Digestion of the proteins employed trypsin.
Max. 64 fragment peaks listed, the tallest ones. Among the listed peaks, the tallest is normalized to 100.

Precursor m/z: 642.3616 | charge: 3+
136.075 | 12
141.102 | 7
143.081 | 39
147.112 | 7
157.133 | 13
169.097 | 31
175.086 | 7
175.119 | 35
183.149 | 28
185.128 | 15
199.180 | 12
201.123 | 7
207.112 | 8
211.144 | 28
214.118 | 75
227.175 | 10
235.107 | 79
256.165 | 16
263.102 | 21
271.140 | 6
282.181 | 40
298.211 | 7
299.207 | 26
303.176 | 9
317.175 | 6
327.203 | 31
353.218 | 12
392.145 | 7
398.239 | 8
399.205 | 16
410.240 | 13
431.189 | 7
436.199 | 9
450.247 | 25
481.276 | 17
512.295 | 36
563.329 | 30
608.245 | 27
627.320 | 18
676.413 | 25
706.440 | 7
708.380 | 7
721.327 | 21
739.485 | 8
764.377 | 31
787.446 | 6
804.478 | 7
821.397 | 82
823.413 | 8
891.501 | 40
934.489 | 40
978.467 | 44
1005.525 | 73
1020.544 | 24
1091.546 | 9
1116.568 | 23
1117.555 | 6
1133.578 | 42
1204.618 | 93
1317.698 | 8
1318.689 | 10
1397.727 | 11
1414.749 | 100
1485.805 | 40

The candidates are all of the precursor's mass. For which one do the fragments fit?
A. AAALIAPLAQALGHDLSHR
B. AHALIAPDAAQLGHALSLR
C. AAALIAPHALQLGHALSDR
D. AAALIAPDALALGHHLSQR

A (AAALIAPLAQALGHDLSHR). Count of matched b and y ions: 16 for A, 1 for B, 7 for C and 8 for D.

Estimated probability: 99%
Fragment assignments:
m/z 175.119: y1
m/z 399.205: y3
m/z 512.295: y4
m/z 627.320: y5
m/z 764.377: y6
m/z 821.397: y7
m/z 934.489: y8
m/z 1005.525: y9
m/z 1133.578: y10
m/z 1204.618: y11
m/z 1317.698: y12
m/z 1414.749: y13
m/z 1485.805: y14
m/z 143.081: b2
m/z 214.118: b3
m/z 327.203: b4
m/z 1397.727: y13-NH3
m/z 299.207: a4
m/z 141.102: int AP-CO
m/z 157.133: int AL-CO
m/z 169.097: int AP
m/z 183.149: int PL-CO
m/z 185.128: int AL
m/z 199.180: int LI-CO
m/z 201.123: int LS
m/z 211.144: int PL
m/z 227.175: int LI
m/z 256.165: int AAL
m/z 271.140: int AQA
m/z 282.181: int IAP
m/z 298.211: int ALI
m/z 353.218: int APLA
m/z 410.240: int PLAQ
m/z 481.276: int PLAQA